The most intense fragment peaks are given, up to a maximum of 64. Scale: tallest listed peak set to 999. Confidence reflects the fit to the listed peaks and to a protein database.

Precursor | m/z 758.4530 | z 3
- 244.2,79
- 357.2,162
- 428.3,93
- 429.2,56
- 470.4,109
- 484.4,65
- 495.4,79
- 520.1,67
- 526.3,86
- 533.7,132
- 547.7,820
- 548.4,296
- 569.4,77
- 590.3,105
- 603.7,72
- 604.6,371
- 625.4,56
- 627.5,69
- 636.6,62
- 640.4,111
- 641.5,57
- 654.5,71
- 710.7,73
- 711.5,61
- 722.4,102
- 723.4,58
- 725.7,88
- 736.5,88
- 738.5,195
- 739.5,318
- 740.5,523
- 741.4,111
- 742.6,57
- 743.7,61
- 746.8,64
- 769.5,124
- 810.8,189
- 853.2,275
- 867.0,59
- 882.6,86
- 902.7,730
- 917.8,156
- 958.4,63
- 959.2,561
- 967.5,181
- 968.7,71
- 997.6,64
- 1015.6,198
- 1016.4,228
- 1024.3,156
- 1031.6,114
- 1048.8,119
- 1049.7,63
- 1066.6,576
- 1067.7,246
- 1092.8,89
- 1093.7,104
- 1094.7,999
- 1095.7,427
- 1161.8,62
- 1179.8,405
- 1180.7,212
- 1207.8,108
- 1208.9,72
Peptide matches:
1) LLGGVTIAQGGVLPN[+0.9840]IQ[+0.9840]AVLLPK | 0.98
Formula: C105H181N25O30 | Mass error: -1.5 ppm | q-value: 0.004 | Precursor neutral mass: 2272.337 Da | Order not fixed by the main ion series: G3-V5, A8-G11, P22-K23
Annotation:
- 244.2,79 (y2)
- 357.2,162 (y3)
- 428.3,93 (?)
- 429.2,56 (?)
- 470.4,109 (y4)
- 484.4,65 (b11++)
- 495.4,79 (?)
- 520.1,67 (?)
- 526.3,86 (?)
- 533.7,132 (b12++)
- 547.7,820 (y10++)
- 548.4,296 (?)
- 569.4,77 (y5)
- 590.3,105 (b13++)
- 603.7,72 (?)
- 604.6,371 (y11++)
- 625.4,56 (?)
- 627.5,69 (?)
- 636.6,62 (?)
- 640.4,111 (y6)
- 641.5,57 (y6 iso1)
- 654.5,71 (b7)
- 710.7,73 (?)
- 711.5,61 (?)
- 722.4,102 (?)
- 723.4,58 (?)
- 725.7,88 (?)
- 736.5,88 (?)
- 738.5,195 (?)
- 739.5,318 (?)
- 740.5,523 (?)
- 741.4,111 (?)
- 742.6,57 (?)
- 743.7,61 (?)
- 746.8,64 (?)
- 769.5,124 (y7)
- 810.8,189 (y16++)
- 853.2,275 (b18++)
- 867.0,59 (y17++)
- 882.6,86 (y8)
- 902.7,730 (b19++)
- 917.8,156 (y18++)
- 958.4,63 (?)
- 959.2,561 (b20++)
- 967.5,181 (b11)
- 968.7,71 (b11 iso1)
- 997.6,64 (y9)
- 1015.6,198 (?)
- 1016.4,228 (?)
- 1024.3,156 (y21++)
- 1031.6,114 (?)
- 1048.8,119 (?)
- 1049.7,63 (?)
- 1066.6,576 (b12)
- 1067.7,246 (b12 iso1)
- 1092.8,89 (?)
- 1093.7,104 (?)
- 1094.7,999 (y10)
- 1095.7,427 (y10 iso1)
- 1161.8,62 (b13-H2O)
- 1179.8,405 (b13)
- 1180.7,212 (b13 iso1)
- 1207.8,108 (y11)
- 1208.9,72 (y11 iso1)

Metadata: The biological source of the sample is Homo sapiens. Experimental condition: strain: HEK293T; material: cells; treatment: bait: MALAT1-targeting guide RNA; method: CARPID proximity labelling, LC-MS/MS. The protease used was trypsin. Fragment tolerance: 0.5 m/z.